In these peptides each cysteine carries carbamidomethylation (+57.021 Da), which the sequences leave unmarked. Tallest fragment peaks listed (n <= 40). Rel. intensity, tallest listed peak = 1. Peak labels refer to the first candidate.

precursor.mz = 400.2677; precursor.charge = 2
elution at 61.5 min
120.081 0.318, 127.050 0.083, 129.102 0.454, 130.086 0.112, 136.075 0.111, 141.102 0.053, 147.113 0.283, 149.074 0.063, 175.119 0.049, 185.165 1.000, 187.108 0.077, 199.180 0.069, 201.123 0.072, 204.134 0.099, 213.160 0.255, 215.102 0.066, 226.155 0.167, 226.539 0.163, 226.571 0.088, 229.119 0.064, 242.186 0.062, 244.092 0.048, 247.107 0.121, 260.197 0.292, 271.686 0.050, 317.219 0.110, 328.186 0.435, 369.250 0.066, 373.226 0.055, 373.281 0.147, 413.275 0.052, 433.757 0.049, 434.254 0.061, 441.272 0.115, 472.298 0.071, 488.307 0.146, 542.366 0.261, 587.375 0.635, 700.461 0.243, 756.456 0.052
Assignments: 147.11 is y1 +K; 260.20 is y2 +L; 373.28 is y3 +I; 488.31 is y4 +D; 587.38 is y5 +V; 700.46 is y6 +I; 213.16 is b2 +VI; 129.10 is y1-H2O; 130.09 is y1-NH3; 242.19 is y2-H2O; 185.17 is a2; 187.11 is internal VD-CO; 201.12 is internal DI-CO; 215.10 is internal VD; 229.12 is internal DI; 328.19 is internal IVD; 441.27 is internal IVDI
Ranking:
1) VIVDILK, 0.99
Modifications: none
Molecular formula: C38H70N8O10
Precursor error: -0.8 ppm
Explained intensity: 66%
Bond coverage: 6 of 6
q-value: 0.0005
Source protein: Zc3h12a-like Ribonuclease domain protein (Ferpe_0600, H9UB37)
Protein positions: 28-34
Taxon: Fervidobacterium pennivorans
Observed mass: 798.521 Da
Order not fixed by the main ion series: none

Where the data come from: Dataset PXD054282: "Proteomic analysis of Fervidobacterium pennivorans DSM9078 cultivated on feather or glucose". Sample origin: Fervidobacterium pennivorans DSM 9078. Recorded for this sample: strain: DSM 9078; genome: CP003260. Protease used: trypsin. Acquisition was done on Orbitrap Exploris 480.